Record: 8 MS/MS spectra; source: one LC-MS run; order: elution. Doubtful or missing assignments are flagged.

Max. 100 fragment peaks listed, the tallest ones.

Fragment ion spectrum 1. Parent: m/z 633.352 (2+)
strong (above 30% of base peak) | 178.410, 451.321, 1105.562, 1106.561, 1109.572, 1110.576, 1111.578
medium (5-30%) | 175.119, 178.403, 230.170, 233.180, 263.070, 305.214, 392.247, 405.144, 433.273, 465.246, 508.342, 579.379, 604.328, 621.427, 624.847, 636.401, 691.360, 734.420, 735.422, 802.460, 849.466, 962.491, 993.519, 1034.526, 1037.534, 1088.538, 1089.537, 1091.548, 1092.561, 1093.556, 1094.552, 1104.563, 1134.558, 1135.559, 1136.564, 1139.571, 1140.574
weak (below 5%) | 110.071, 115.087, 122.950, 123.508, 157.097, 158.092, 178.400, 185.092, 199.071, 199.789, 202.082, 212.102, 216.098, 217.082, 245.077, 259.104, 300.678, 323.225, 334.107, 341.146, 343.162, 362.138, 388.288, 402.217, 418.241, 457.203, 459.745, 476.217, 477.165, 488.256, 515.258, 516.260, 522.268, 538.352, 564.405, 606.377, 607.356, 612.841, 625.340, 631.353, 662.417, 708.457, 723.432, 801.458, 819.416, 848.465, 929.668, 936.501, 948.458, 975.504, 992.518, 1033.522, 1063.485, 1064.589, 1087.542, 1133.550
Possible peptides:
1. (tmtpro)-C(cam)GIVNSGVR | 80%
Annotation: 175.12 is y1, 418.24 is y4, 631.35 is y6, 801.46 is y8, 465.25 is b1, 522.27 is b2, 734.42 is b4, 848.47 is b5, 992.52 is b7, 158.09 is y1-NH3, 515.26 is y5-NH3, 607.36 is a3, 305.21 is whole tag

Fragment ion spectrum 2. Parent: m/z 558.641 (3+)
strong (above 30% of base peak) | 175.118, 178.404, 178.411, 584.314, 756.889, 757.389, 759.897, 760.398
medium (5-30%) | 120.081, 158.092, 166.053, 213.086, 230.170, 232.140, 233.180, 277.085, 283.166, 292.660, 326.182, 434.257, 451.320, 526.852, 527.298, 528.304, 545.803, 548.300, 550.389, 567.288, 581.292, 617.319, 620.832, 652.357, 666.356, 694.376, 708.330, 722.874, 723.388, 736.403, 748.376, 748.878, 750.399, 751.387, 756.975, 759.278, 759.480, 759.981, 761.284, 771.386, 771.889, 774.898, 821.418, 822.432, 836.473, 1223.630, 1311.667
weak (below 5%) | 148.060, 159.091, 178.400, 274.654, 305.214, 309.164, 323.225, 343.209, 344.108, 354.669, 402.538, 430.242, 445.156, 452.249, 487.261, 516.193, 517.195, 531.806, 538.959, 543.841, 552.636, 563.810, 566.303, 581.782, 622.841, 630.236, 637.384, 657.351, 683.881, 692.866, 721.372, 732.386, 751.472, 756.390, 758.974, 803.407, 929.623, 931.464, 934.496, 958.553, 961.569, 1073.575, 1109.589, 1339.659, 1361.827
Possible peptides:
1. (tmtpro)-ENC(cam)LLRPGSPAR | 99%
Annotation: 175.12 is y1, 343.21 is y3, 430.24 is y4, 487.26 is y5, 584.31 is y6, 292.66 is y6²⁺, 563.81 is y10²⁺, 620.83 is y11²⁺, 434.26 is b1, 548.30 is b2, 708.33 is b3, 821.42 is b4, 934.50 is b5, 545.80 is b6²⁺, 622.84 is b8²⁺, 666.36 is b9²⁺, 750.40 is b11²⁺, 158.09 is y1-NH3, 326.18 is y3-NH3, 566.30 is y6-H2O, 567.29 is y6-NH3, 723.39 is y7-NH3, 836.47 is y8-NH3, 1109.59 is y10-NH3, 1223.63 is y11-NH3, 803.41 is b4-H2O, 1073.58 is b6-NH3, 657.35 is b9-H2O²⁺, 552.64 is precursor-H2O³⁺, 305.21 is whole tag

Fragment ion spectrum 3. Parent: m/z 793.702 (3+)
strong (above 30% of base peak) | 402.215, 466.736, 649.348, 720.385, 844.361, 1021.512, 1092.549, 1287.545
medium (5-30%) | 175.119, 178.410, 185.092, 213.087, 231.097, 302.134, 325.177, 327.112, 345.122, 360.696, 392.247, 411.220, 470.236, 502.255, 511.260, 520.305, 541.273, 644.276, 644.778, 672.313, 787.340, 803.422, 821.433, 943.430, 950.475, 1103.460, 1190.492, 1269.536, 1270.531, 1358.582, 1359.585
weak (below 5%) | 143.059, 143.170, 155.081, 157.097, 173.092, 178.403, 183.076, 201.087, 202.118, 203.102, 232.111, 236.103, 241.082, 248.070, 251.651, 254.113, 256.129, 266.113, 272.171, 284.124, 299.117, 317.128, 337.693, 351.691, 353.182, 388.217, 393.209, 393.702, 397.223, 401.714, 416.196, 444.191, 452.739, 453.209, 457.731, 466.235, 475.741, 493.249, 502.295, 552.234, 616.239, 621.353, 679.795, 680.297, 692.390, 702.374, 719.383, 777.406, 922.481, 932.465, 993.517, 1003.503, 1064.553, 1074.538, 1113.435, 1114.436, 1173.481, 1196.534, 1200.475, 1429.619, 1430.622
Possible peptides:
1. (tmtpro)-SQEATEAAPSC(cam)VGDMADT(-h2o)PR | 45%
2. (tmtpro)-SQEATEAAPSC(cam)VGDMAD(-h2o)TPR | 40%
Annotation (top candidate): 175.12 is y1, 272.17 is y2, 470.24 is y4, 541.27 is y5, 672.31 is y6, 787.34 is y7, 844.36 is y8, 943.43 is y9, 1103.46 is y10, 552.23 is y10²⁺, 1190.49 is y11, 1287.55 is y12, 644.28 is y12²⁺, 1358.58 is y13, 679.80 is y13²⁺, 1429.62 is y14, 392.25 is b1, 520.31 is b2, 649.35 is b3, 720.39 is b4, 821.43 is b5, 950.48 is b6, 1021.51 is b7, 1092.55 is b8, 453.21 is y4-NH3, 1269.54 is y12-H2O, 502.30 is b2-H2O, 702.37 is b4-H2O, 803.42 is b5-H2O, 932.47 is b6-H2O, 1003.50 is b7-H2O, 1074.54 is b8-H2O, 621.35 is a3, 692.39 is a4, 922.48 is a6, 993.52 is a7, 1064.55 is a8, 155.08 is int(AT-H2O), 157.10 is int(VG), 173.09 is int(AT), 183.08 is int(EA-H2O), 185.09 is int(PS), 201.09 is int(EA), 203.10 is int(TE-CO), 213.09 is int(TE-H2O), 231.10 is int(TE), 248.07 is int(SC(cam)), 256.13 is int(APS), 284.12 is int(EAT-H2O), 302.13 is int(EAT), 317.13 is int(C(cam)VG), 327.11 is int(PSC(cam)-H2O), 345.12 is int(PSC(cam)), 444.19 is int(PSC(cam)V), 616.24 is int(PSC(cam)VGD), 644.78 is y12²⁺ iso1, 680.30 is y13²⁺ iso1, 1270.53 is y12-H2O iso1, 1359.59 is y13 iso1, 1430.62 is y14 iso1

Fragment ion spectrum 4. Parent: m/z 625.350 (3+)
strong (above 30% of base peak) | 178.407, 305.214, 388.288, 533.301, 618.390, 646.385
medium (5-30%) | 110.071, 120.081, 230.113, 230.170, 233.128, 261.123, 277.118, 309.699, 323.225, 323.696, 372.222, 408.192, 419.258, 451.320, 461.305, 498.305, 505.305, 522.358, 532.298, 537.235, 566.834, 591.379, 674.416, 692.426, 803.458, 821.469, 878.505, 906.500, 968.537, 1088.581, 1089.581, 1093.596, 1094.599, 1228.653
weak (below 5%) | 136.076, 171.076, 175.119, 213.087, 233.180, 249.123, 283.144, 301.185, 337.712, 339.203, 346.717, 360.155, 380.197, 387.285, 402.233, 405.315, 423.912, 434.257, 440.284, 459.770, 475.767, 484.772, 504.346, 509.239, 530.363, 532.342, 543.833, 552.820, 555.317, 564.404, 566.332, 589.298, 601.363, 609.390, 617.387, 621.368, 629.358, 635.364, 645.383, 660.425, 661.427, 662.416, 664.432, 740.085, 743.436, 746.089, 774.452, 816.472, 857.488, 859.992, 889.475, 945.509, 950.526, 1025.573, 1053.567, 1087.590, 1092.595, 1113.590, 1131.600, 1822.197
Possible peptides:
1. (tmtpro)-NNIPYFET(-h2o)SAK(tmtpro) | 70%
2. (tmtpro)-NNIPYFETS(-h2o)AK(tmtpro) | 20%
Annotation (top candidate): 451.32 is y1, 522.36 is y2, 609.39 is y3, 692.43 is y4, 346.72 is y4²⁺, 821.47 is y5, 968.54 is y6, 484.77 is y6²⁺, 1131.60 is y7, 1228.65 is y8, 419.26 is b1, 533.30 is b2, 646.39 is b3, 743.44 is b4, 906.50 is b5, 1053.57 is b6, 504.35 is y2-H2O, 591.38 is y3-H2O, 674.42 is y4-H2O, 337.71 is y4-H2O²⁺, 803.46 is y5-H2O, 402.23 is y5-H2O²⁺, 950.53 is y6-H2O, 475.77 is y6-H2O²⁺, 1113.59 is y7-H2O, 629.36 is b3-NH3, 889.48 is b5-NH3, 505.31 is a2, 618.39 is a3, 878.51 is a5, 1025.57 is a6, 171.08 is int(T(-h2o)S), 213.09 is int(ET(-h2o)), 233.13 is int(PY-CO), 249.12 is int(FE-CO), 261.12 is int(PY), 277.12 is int(FE), 360.16 is int(FET(-h2o)), 408.19 is int(PYF), 537.24 is int(PYFE), 120.08 is immonium F, 136.08 is immonium Y, 305.21 is whole tag

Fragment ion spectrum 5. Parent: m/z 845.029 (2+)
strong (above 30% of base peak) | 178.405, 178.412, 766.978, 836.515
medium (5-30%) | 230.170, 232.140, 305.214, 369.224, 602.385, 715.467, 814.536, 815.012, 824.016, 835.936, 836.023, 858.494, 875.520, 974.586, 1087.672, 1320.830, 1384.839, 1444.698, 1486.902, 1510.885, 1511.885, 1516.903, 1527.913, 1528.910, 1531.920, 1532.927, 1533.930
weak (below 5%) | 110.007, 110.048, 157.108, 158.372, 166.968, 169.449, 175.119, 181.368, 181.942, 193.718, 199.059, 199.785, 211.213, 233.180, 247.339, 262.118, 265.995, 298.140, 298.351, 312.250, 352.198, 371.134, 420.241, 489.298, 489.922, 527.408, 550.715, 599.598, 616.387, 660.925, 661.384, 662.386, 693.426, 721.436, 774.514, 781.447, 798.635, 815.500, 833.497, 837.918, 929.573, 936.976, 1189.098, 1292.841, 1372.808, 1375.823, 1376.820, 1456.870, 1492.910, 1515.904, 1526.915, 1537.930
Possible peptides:
1. (tmtpro)-PSLLVPVGPRPPR | 99%
Annotation: 175.12 is y1, 369.22 is y3, 875.52 is y8, 974.59 is y9, 1087.67 is y10, 489.30 is b2, 602.39 is b3, 715.47 is b4, 814.54 is b5, 1320.83 is b10, 660.93 is b10²⁺, 157.11 is y1-H2O, 352.20 is y3-NH3, 858.49 is y8-NH3, 1292.84 is a10, 836.02 is precursor-H2O²⁺, 836.52 is precursor-NH3²⁺, 305.21 is whole tag

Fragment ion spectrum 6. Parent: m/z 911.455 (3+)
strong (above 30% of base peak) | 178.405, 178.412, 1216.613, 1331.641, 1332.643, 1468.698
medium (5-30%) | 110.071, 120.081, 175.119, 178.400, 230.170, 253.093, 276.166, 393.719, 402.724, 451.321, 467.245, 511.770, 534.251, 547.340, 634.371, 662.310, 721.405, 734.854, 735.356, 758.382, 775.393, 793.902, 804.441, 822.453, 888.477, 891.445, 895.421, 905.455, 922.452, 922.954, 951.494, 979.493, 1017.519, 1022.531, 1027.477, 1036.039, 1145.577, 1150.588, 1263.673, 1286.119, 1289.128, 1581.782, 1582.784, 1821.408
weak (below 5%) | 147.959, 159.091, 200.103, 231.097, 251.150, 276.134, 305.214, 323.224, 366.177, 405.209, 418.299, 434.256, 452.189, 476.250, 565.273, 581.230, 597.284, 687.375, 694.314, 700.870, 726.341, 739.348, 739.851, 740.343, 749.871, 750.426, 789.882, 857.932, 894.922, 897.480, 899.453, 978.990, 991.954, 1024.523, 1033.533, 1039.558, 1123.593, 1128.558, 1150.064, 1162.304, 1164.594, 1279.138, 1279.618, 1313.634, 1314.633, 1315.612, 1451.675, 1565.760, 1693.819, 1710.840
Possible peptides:
1. (tmtpro)-ELSSTEAQLHDAQELLQEETR with an M+1 precursor | 90%
Annotation: 175.12 is y1, 276.17 is y2, 405.21 is y3, 534.25 is y4, 662.31 is y5, 775.39 is y6, 888.48 is y7, 1017.52 is y8, 1145.58 is y9, 1216.61 is y10, 1331.64 is y11, 1468.70 is y12, 734.85 is y12²⁺, 1581.78 is y13, 434.26 is b1, 547.34 is b2, 634.37 is b3, 721.41 is b4, 822.45 is b5, 951.49 is b6, 1022.53 is b7, 1150.59 is b8, 1263.67 is b9, 700.87 is b10²⁺, 758.38 is b11²⁺, 793.90 is b12²⁺, 857.93 is b13²⁺, 922.45 is b14²⁺, 978.99 is b15²⁺, 1279.14 is b20²⁺, 1128.56 is y9-NH3, 1313.63 is y11-H2O, 1451.68 is y12-NH3, 726.34 is y12-NH3²⁺, 804.44 is b5-H2O, 749.87 is b11-NH3²⁺, 905.46 is precursor-NH3³⁺, 200.10 is int(AQ), 231.10 is int(TE), 251.15 is int(LH), 253.09 is int(HD), 366.18 is int(LHD), 452.19 is int(HDAQ), 110.07 is immonium H, 305.21 is whole tag, 735.36 is y12²⁺ iso1, 922.95 is b14²⁺ iso1, 979.49 is b15²⁺ iso1, 1314.63 is y11-H2O iso1, 1332.64 is y11 iso1, 1582.78 is y13 iso1

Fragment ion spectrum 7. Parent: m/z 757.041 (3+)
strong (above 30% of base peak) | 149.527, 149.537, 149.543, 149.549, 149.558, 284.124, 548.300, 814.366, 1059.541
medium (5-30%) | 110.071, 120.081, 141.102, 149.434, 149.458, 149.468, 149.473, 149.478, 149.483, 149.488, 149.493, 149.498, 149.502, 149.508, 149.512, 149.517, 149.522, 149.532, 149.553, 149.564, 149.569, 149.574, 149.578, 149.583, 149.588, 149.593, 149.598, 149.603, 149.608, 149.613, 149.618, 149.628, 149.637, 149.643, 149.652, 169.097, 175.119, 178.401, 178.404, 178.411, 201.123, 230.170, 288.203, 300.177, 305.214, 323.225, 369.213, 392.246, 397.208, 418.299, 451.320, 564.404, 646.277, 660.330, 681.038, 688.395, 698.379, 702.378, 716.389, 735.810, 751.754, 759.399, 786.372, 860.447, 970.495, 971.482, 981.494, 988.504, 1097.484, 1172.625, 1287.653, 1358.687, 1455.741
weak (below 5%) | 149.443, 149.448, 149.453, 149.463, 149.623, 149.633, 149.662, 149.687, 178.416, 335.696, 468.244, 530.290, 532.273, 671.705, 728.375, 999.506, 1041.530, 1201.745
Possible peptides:
1. (tmtpro)-SSS(ph)PAPADIAQTVQEDLR | 70%
2. (tmtpro)-SS(ph)SPAPADIAQTVQEDLR | 30%
Annotation (top candidate): 175.12 is y1, 288.20 is y2, 532.27 is y4, 660.33 is y5, 759.40 is y6, 860.45 is y7, 988.50 is y8, 1059.54 is y9, 1172.63 is y10, 1287.65 is y11, 1358.69 is y12, 1455.74 is y13, 728.38 is y13²⁺, 392.25 is b1, 646.28 is b3, 814.37 is b5, 1097.48 is b8, 970.50 is y8-H2O, 971.48 is y8-NH3, 1041.53 is y9-H2O, 548.30 is b3-H3PO4, 716.39 is b5-H3PO4, 999.51 is b8-H3PO4, 786.37 is a5, 284.12 is int(PAD), 397.21 is int(PADI), 468.24 is int(PADIA), 305.21 is whole tag

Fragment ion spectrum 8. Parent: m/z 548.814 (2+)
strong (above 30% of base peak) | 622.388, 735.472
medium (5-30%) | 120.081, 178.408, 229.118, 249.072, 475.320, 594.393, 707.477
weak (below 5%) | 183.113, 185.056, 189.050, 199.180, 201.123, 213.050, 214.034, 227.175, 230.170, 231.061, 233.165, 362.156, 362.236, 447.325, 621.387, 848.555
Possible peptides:
1. (tmtpro)-GLFIIDD | 98%
Annotation: 249.07 is y2, 362.16 is y3, 362.24 is b1, 475.32 is b2, 622.39 is b3, 735.47 is b4, 848.56 is b5, 231.06 is y2-H2O, 447.33 is a2, 594.39 is a3, 707.48 is a4, 199.18 is int(II-CO), 201.12 is int(ID-CO), 227.18 is int(II), 229.12 is int(ID), 120.08 is immonium F

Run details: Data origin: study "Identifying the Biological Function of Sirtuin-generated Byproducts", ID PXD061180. The sample was taken from Homo sapiens. Recorded for this sample: strain: HCT116; material: cell lysate; extract: soluble fraction after 48-58 °C heat gradient; multiplexed treatments: water control, O-acetyl-ADP-ribose, ADP-ribose, nicotinamide, NAD, AMP (1 mM each). Proteolytic enzyme: trypsin. Run on Orbitrap Fusion Lumos, fragmented with HCD.